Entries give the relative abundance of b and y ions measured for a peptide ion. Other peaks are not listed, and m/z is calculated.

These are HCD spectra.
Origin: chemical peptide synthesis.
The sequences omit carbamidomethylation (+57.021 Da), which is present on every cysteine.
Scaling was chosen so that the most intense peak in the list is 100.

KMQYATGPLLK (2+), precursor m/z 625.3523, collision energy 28
147.113	68	y1
260.143	29	b2
260.197	55	y2
373.281	5	y3
388.201	30	b3
390.689	5	b7 2+
439.215	14	b8 2+
470.334	27	y4
527.355	45	y5
551.265	14	b4
552.299	4	b10 2+
561.305	5	y10 2+
622.302	16	b5
628.403	61	y6
699.440	71	y7
723.349	11	b6
780.371	59	b7
862.503	93	y8
877.424	4	b8
1103.592	36	b10
1121.602	100	y10

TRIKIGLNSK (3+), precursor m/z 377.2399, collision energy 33
147.113	17	y1
234.145	31	y2
250.171	3	b4 2+
258.156	48	b2
306.713	18	b5 2+
335.224	4	b6 2+
348.188	35	y3
371.240	20	b3
391.766	3	b7 2+
448.787	4	b8 2+
461.272	13	y4
492.303	5	b9 2+
499.335	100	b4
518.293	84	y5
612.419	5	b5
631.377	15	y6
669.441	7	b6
759.472	1	y7
782.525	3	b7

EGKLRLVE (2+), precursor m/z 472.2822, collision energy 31
148.060	51	y1
187.071	2	b2
247.129	21	y2
292.679	7	b5 2+
349.221	8	b6 2+
379.250	17	y6 2+
398.756	17	b7 2+
407.761	33	y7 2+
428.250	4	b4
516.314	47	y4
584.352	10	b5
629.398	100	y5
697.436	13	b6
757.493	16	y6
796.504	9	b7
814.515	16	y7

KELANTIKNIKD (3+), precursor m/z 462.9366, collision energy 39
134.045	54	y1
258.145	23	b2
262.140	100	y2
329.182	15	b6 2+
371.229	31	b3
375.224	15	y3
442.266	31	b4
489.267	31	y4
506.793	8	b9 2+
556.309	15	b5
617.362	38	y5
657.357	15	b6
770.441	15	b7

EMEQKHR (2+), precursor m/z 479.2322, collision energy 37
175.119	100	y1
261.090	5	b2
312.178	46	y2
440.273	35	y3
568.331	35	y4
697.374	54	y5
828.414	6	y6